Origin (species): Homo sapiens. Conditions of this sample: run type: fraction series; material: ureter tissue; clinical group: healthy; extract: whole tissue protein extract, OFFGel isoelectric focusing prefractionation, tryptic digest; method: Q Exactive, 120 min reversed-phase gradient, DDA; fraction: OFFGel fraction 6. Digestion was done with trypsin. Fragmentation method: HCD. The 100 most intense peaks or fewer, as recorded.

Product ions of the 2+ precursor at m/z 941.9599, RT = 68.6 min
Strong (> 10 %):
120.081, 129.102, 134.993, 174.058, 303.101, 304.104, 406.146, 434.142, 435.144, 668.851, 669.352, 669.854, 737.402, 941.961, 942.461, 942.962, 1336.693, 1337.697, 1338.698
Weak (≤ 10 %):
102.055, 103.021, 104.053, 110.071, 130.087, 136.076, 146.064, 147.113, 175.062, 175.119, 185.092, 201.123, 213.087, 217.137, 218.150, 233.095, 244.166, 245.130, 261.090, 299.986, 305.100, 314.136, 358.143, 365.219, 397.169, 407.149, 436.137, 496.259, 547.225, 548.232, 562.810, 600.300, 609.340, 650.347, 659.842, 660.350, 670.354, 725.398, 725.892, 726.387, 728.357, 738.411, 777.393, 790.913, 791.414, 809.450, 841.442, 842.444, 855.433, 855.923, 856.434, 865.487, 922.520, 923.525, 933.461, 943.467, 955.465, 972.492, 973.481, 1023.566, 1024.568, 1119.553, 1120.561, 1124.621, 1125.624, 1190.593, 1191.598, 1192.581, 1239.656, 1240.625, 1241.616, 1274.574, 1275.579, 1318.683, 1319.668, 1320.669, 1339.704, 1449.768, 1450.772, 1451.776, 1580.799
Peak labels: {"102.055": "immonium E", "104.053": "immonium M", "120.081": "immonium F", "129.102": "y1-H2O", "130.087": "y1-NH3", "146.064": "a1", "147.113": "y1", "174.058": "b1", "175.062": "b1 13C", "185.092": "internal PD-CO", "201.123": "y2-NH3", "213.087": "internal PD", "217.137": "internal ML-CO", "218.150": "y2", "233.095": "internal EM-CO", "245.130": "internal ML", "261.090": "internal EM", "303.101": "b2", "304.104": "b2 13C", "314.136": "internal PDT", "365.219": "y3", "406.146": "a3", "407.149": "a3 13C", "434.142": "b3", "435.144": "b3 13C", "496.259": "y4", "547.225": "b4", "548.232": "b4 13C", "562.810": "y11(2+)", "600.300": "internal PDTTGK", "609.340": "y5", "659.842": "y13-H2O(2+)", "668.851": "y13(2+)", "669.352": "y13(2+) 13C", "669.854": "y13(2+) 13C2", "670.354": "y13(2+) 13C3", "725.398": "y14(2+)", "737.402": "y7", "738.411": "y7 13C", "790.913": "y15(2+)", "791.414": "y15(2+) 13C", "855.433": "y16(2+)", "922.520": "y9", "923.525": "y9 13C", "941.961": "precursor(2+)", "942.461": "precursor(2+) 13C", "942.962": "precursor(2+) 13C2", "943.467": "precursor(2+) 13C3", "1023.566": "y10", "1024.568": "y10 13C", "1124.621": "y11", "1125.624": "y11 13C", "1274.574": "b12", "1275.579": "b12 13C", "1318.683": "y13-H2O", "1319.668": "y13-NH3", "1320.669": "y13-NH3 13C", "1336.693": "y13", "1337.697": "y13 13C", "1338.698": "y13 13C2", "1339.704": "y13 13C3", "1449.768": "y14", "1450.772": "y14 13C", "1451.776": "y14 13C2"}
Putative peptide: [+42.0106]-MEMLPDTTGKGALMFAK (confidence 99%)
Mods: acetylation on the N-terminus | Elemental formula: C82H135N19O25S3 | Monoisotopic mass: 1881.9039 Da | Bonds covered: 13 of 16 | Source protein: Synaptopodin-2 (SYNPO2, Q9UMS6) | Protein's organism: Homo sapiens | Neutral mass: 1881.905 Da